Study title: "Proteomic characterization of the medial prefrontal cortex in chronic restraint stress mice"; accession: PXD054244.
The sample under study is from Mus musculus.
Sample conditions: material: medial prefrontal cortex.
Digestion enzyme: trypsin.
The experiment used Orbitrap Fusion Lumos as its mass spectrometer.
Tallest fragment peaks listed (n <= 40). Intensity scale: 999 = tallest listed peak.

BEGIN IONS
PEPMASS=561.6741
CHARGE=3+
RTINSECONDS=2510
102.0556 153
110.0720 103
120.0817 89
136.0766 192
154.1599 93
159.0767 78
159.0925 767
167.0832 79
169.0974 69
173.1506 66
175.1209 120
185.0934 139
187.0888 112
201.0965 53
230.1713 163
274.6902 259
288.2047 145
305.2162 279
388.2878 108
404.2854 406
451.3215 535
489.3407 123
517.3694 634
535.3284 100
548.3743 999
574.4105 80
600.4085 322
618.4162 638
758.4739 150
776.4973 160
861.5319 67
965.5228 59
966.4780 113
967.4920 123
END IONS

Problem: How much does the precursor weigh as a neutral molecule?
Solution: 1682.000 Da; that is (m/z − 1.00728) times 3.

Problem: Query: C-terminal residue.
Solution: Lysine (K).

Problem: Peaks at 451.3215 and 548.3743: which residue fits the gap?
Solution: Taking the difference yields 97.0528, in agreement with proline (P), residue mass 97.0528.

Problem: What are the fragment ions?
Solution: y1 +K(tmtpro) = 451.3215; y2 +P = 548.3743; y2^2 = 274.6902; b1 +(tmtpro)-V = 404.2854; b2 +I = 517.3694; b3 +T = 618.4162; b3-H2O = 600.4085; imm E = 102.0556; imm W = 159.0925; tag ion = 305.2162

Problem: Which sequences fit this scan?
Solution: (tmtpro)-VITWTTEPK(tmtpro)
Confidence: 95%

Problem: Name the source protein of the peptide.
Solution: CLIP-associating protein 2 (Clasp2, Q8BRT1), residues 817 to 825.

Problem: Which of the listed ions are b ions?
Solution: b1, b2 and b3.

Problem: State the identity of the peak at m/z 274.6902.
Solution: That peak, m/z 274.6902, is y2^2: the last 2 residues (PK), charge 2+.